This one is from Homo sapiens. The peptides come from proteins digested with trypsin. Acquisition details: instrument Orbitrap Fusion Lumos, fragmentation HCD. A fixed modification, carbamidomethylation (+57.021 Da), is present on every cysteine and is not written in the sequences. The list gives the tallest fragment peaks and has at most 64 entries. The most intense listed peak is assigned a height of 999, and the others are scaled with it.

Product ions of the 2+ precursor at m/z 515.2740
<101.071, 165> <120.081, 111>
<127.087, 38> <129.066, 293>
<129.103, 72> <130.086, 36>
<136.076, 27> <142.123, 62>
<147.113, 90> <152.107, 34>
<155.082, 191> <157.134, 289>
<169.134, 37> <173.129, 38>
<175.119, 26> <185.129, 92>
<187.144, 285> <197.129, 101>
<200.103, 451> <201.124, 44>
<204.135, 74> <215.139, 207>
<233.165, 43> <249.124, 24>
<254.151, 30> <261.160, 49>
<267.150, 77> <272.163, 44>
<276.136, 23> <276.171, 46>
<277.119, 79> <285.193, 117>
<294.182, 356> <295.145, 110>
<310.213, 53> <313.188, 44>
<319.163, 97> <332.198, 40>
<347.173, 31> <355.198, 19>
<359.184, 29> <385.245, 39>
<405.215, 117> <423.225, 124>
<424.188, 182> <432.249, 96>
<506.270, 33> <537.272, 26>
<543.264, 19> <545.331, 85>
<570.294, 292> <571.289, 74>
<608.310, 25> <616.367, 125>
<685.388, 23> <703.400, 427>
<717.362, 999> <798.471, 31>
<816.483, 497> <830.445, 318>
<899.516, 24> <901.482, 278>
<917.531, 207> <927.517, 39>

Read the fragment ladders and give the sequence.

Precursor m/z = 515.2740, charge = 2+, neutral mass = 1028.533 Da.

The y ladder begins at 19.018 (water plus a proton) and is read from the C-terminus:
y1 147.113: +128.095 = K
y2 294.182: +147.069 = F
y3 423.225: +129.043 = E
y4 570.294: +147.069 = F
y5 717.362: +147.068 = F
y6 830.445: +113.083 = L/I
y7 901.482: +71.037 = A
Step from the last y ion to MH+: 128.06 = maybe Q, or A + G; order not shown

b series (read from the N-terminus; start 1.007, a proton):
b? 129.066: +128.059 = maybe Q, or A + G; order not shown
b? 200.103: +71.037 = A
b? 313.188: +113.085 = L/I

Reading, N- to C-terminus: {128.059}ALFFEFK (unresolved stretches are given as masses). Any L could be I.

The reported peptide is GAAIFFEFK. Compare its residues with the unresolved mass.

The gap of 128.059 is GA, calculated 128.059.
Calculated mass 1028.533 Da; observed 1028.533 Da.

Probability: 99%
Interpreted peaks:
  101.071 a2
  120.081 imm. F
  129.066 b2
  129.103 y1-18
  130.086 y1-17
  147.113 y1
  157.134 internal-AI-28
  185.129 internal-AI
  200.103 b3
  233.165 internal-IF-28
  249.124 internal-FE-28
  261.160 internal-IF
  267.150 internal-FF-28
  276.171 y2-18
  277.119 internal-FE
  285.193 a4
  294.182 y2
  295.145 internal-FF
  313.188 b4
  332.198 internal-AIF
  359.184 y5^2
  405.215 y3-18
  423.225 y3
  424.188 internal-FFE
  506.270 precursor-18^2
  537.272 internal-IFFE
  570.294 y4
  717.362 y5
  830.445 y6
  901.482 y7